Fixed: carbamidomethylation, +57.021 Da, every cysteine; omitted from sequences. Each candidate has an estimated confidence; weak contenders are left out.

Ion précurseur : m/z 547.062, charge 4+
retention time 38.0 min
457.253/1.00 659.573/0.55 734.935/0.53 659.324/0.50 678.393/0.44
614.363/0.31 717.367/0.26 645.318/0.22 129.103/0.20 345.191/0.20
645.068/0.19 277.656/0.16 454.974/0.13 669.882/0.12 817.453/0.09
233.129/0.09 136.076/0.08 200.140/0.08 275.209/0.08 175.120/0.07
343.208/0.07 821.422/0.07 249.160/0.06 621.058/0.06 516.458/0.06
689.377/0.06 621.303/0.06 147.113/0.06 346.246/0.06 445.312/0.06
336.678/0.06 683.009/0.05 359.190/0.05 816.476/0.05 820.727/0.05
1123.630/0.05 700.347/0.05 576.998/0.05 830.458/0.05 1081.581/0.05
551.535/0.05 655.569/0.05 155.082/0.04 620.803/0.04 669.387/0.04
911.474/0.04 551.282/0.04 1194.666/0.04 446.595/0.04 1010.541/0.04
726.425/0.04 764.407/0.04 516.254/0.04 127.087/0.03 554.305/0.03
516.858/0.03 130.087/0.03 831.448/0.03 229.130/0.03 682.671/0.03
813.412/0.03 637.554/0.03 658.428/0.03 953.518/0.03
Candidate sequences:
- RSVNPYLQGQRLDNVVAKK (prob. 99%)
Molecular formula: C95H161N31O28; Monoisotopic mass: 2184.2127 Da; Explained intensity: 56%; Bond coverage: 12 of 18; Source protein: Neuroendocrine protein 7B2 (SCG5, P05408); Species: Homo sapiens; Order not shown by the fragments: R1-V3, G9-D13
Interpreted peaks: {"y1-H2O": 129.103, "y1-NH3": 130.087, "imm(Y)": 136.076, "y1": 147.113, "int(AK)": 200.140, "b4++": 229.130, "y2": 275.209, "b5++": 277.656, "b3": 343.208, "y3": 346.246, "b6++": 359.190, "y4": 445.312, "b4": 457.253, "b5": 554.305, "y15+++": 576.998, "y11++": 614.363, "y6": 658.428, "y12-H2O++": 669.387, "y12-NH3++": 669.882, "y12++": 678.393, "a6": 689.377, "b6-NH3": 700.347, "b6": 717.367, "y13-NH3++": 726.425, "y13++": 734.935, "b13++": 764.407, "b14++": 821.422, "b7": 830.458}

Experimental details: The sample analysed here came from Homo sapiens. Protease for the digest: trypsin. MS2 fragmentation method: HCD.